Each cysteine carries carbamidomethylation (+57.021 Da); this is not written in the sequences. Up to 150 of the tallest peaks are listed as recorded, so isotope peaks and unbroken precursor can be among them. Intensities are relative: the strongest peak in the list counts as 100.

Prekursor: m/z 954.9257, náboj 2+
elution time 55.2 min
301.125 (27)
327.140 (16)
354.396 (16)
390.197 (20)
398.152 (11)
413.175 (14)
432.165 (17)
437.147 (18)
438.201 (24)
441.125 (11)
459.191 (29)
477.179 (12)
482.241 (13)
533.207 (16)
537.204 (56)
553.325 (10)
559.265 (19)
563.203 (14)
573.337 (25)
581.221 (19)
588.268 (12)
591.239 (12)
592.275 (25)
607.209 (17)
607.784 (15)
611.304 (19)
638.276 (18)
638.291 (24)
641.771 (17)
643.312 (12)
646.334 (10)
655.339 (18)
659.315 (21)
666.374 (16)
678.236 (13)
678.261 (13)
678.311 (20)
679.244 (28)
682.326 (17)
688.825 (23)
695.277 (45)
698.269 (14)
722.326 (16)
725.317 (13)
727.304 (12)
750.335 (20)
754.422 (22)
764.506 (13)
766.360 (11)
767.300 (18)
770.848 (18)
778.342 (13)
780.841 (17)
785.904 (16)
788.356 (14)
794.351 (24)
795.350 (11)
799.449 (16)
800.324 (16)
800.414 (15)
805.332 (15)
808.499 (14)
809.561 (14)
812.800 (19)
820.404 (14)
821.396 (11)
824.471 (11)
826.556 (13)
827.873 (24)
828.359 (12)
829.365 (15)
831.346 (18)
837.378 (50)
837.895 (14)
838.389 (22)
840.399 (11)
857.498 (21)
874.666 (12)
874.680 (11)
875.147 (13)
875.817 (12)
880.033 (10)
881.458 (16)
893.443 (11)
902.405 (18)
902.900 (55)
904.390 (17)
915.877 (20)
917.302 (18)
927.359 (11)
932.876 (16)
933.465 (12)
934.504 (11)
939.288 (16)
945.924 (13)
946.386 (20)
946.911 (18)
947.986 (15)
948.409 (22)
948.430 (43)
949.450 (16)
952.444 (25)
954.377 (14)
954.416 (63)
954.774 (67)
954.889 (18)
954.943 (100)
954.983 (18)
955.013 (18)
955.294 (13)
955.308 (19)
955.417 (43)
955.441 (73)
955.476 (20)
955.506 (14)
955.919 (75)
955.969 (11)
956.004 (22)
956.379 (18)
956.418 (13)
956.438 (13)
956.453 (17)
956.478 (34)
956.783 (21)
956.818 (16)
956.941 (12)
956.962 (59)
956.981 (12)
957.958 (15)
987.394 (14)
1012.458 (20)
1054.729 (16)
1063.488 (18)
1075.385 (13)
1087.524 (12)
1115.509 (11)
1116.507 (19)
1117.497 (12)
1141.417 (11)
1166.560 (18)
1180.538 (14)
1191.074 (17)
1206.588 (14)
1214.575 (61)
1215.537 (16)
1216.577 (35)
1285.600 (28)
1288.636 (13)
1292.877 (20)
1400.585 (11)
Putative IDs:
1) NHSVAESLNYVASWNMS (0.99)
Calculated monoisotopic mass: 1907.8472 Da
Error: -5.4 ppm
Cleavages seen: 10 of 16
Observed mass: 1907.837 Da
Peptide ends: one end was not made by the enzyme
Residues whose order the peaks leave open: N1-V4, L8-N9, W14-M16
Explained peaks:
- y4, 537.204
- y6, 695.277
- y7, 794.351
- y12, 1400.585
- b4, 438.201
- b6, 638.291
- b7, 725.317
- b9, 952.444
- b10, 1115.509
- b11, 1214.575
- b11++, 607.784
- b12, 1285.600
- b12++, 643.312
- b16++, 902.405
- y5-NH3, 607.209
- y6-NH3, 678.261
- b8-H2O, 820.404
- b13-NH3++, 678.311
- b14-H2O++, 770.848
- b15-H2O++, 827.873
- b15-NH3++, 828.359
- prec-H2O++, 945.924
- WNM internal, 432.165
- y7 M+1, 795.350

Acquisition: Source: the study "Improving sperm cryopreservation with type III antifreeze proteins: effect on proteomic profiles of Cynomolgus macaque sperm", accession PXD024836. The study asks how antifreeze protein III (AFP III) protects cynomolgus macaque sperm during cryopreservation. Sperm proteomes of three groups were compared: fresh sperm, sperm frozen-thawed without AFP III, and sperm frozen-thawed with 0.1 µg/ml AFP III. Sample conditions: organism: Macaca fascicularis; material: sperm. The sample was digested using trypsin. Mass spectrometer used: timsTOF Pro.